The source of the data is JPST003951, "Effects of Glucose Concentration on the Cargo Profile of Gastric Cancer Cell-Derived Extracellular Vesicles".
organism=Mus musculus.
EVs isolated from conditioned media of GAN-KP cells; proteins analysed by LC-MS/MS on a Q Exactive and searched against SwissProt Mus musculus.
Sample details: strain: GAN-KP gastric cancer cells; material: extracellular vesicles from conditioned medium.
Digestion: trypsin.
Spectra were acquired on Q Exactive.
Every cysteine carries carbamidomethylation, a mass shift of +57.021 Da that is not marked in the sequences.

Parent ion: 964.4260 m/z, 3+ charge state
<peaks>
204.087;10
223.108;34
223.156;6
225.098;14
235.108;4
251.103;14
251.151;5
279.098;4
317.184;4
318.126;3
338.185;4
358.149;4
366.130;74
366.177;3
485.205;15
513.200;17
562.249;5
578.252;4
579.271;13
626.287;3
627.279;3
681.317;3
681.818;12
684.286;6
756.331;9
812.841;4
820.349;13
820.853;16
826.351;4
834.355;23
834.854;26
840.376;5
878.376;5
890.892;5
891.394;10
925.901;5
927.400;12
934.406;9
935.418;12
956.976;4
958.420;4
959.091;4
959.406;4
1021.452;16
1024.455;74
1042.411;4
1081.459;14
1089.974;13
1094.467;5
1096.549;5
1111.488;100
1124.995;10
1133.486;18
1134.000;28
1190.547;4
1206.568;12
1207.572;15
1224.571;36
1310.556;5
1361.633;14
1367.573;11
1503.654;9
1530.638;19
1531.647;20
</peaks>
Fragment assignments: a2 = 223.108, HI-28 internal = 223.156, SH internal = 225.098, b2 = 251.103, HI internal = 251.151, YD internal = 279.098, y2-17 = 318.126, ISH internal = 338.185, GYH internal = 358.149, b3 = 366.130, a4 = 485.205, b4 = 513.200, y4-17 = 562.249, y4 = 579.271, b5 = 626.287, y12^2+ = 681.317, b12^2+ = 684.286, b14^2+ = 834.355, b14^2+ isotope = 834.854, y7 = 840.376, b15^2+ = 890.892, b15^2+ isotope = 891.394, b16-17^2+ = 925.901, y8 = 927.400, b16^2+ = 934.406, y24^3+ = 935.418, parent-18^3+ = 958.420, y18^2+ = 1021.452, y9 = 1024.455, b9 = 1081.459, y19^2+ = 1089.974, y10-17 = 1094.467, y10 = 1111.488, y20-17^2+ = 1124.995, y20^2+ = 1133.486, y11-18 = 1206.568, y11-18 isotope = 1207.572, y11 = 1224.571, b11 = 1310.556, y12 = 1361.633, b12 = 1367.573, b13 = 1530.638, b13 isotope = 1531.647
Interpretation: SYDFISHCATQGYHISPSSSSPFCR 0.99
Mods: only the fixed ones
Molecular formula: C125H179N35O41S2
Theoretical neutral mass: 2890.2439 Da
Explained intensity: 82%
Bonds covered: 17 of 24
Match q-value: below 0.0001
From protein: Laminin subunit alpha-5 (Lama5, Q61001)
Taxon: Mus musculus